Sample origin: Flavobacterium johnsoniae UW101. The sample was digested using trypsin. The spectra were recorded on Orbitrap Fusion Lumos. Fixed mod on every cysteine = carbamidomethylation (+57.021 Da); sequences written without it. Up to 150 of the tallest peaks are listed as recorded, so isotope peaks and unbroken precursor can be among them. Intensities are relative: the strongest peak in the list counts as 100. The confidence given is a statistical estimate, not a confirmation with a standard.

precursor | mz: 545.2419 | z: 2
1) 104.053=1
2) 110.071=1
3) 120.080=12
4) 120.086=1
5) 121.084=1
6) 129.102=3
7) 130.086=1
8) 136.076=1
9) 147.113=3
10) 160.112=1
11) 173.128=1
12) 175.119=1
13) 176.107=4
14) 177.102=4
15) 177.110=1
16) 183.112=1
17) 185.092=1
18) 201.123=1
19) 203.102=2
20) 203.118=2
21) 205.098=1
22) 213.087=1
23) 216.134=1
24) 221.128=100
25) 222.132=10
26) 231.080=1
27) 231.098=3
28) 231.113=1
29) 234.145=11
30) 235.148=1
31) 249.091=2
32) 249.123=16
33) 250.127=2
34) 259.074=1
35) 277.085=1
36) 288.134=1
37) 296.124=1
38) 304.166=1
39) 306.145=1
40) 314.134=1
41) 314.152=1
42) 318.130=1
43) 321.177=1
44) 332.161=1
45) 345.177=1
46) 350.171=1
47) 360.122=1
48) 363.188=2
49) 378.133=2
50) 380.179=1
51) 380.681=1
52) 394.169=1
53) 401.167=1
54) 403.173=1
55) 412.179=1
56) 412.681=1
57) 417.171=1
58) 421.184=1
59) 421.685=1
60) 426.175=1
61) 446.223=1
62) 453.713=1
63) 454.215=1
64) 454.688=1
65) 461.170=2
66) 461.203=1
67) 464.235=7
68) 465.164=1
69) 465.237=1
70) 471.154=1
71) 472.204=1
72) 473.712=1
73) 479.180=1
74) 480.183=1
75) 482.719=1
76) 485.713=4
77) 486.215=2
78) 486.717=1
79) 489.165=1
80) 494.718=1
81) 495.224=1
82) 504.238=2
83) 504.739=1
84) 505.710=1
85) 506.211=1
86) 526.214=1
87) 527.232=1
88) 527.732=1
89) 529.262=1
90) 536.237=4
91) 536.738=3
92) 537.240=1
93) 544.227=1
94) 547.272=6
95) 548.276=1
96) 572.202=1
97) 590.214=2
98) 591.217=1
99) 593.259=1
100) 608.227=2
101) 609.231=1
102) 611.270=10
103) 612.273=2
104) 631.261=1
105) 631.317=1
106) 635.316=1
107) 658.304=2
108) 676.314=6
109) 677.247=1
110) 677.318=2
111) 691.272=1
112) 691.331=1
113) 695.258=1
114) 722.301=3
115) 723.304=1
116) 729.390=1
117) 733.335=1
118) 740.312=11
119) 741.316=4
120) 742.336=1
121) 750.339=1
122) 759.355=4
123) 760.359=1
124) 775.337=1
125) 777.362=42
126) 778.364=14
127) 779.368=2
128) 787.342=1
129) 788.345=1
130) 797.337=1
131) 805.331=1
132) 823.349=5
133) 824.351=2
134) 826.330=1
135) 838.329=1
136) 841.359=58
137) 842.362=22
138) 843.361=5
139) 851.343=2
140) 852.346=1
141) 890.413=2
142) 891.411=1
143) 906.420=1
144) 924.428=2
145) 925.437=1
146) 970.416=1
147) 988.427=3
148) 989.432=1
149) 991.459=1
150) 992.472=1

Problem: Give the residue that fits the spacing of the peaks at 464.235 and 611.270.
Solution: Gap 147.035: methionine (M) with oxidation, residue mass 147.035.

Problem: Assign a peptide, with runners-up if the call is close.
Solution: TFTEM(ox)TESK
Chance of being right: 99%

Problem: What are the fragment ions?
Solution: y1 (147.113), y2 (234.145), y3 (363.188), y4 (464.235), y5 (611.270), y6 (740.312), y7 (841.359), y7 2+ (421.184), y8 (988.427), y8 2+ (494.718), b2 (249.123), b3 (350.171), y1-H2O (129.102), y1-NH3 (130.086), y2-H2O (216.134), y3-H2O (345.177), y4-H2O (446.223), y5-CH4SO (547.272), y5-H2O (593.259), y6-CH4SO (676.314), y6-H2O (722.301), y7-CH4SO (777.362), y7-H2O (823.349), y7-H2O 2+ (412.179), y8-CH4SO (924.428), y8-H2O (970.416), y8-H2O 2+ (485.713), b2-H2O (231.113), b3-H2O (332.161), b4-H2O (461.203), b7-H2O (838.329), a2 (221.128), precursor-H2O 2+ (536.237), internal TE-CO (203.102), internal TE-H2O (213.087), internal M(ox)T-H2O (231.080), internal TE (231.098), internal M(ox)T (249.091), internal EM(ox)-H2O (259.074), internal EM(ox) (277.085), internal TES (318.130), internal TEM(ox)-H2O (360.122), internal TEM(ox) (378.133), internal M(ox)TES (465.164), internal TEM(ox)T (479.180), M immonium (104.053), F immonium (120.080), F immonium 13C (121.084), a2 13C (222.132), y2 13C (235.148), b2 13C (250.127), y7-H2O 2+ 13C (412.681), y7 2+ 13C (421.685), y4 13C (465.237), internal TEM(ox)T 13C (480.183), y8-H2O 2+ 13C (486.215), y8-H2O 2+ 13C2 (486.717), y8 2+ 13C (495.224), precursor-H2O 2+ 13C (536.738), precursor-H2O 2+ 13C2 (537.240), y5-CH4SO 13C (548.276), y5 13C (612.273), y6-CH4SO 13C (677.318), y6-H2O 13C (723.304), y6 13C (741.316), y7-CH4SO 13C (778.364), y7-CH4SO 13C2 (779.368), y7-H2O 13C (824.351), y7 13C (842.362), y7 13C2 (843.361), y8-CH4SO 13C (925.437), y8 13C (989.432)

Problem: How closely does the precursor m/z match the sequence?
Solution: Theoretical m/z = 545.2421, thus error = -0.3 ppm.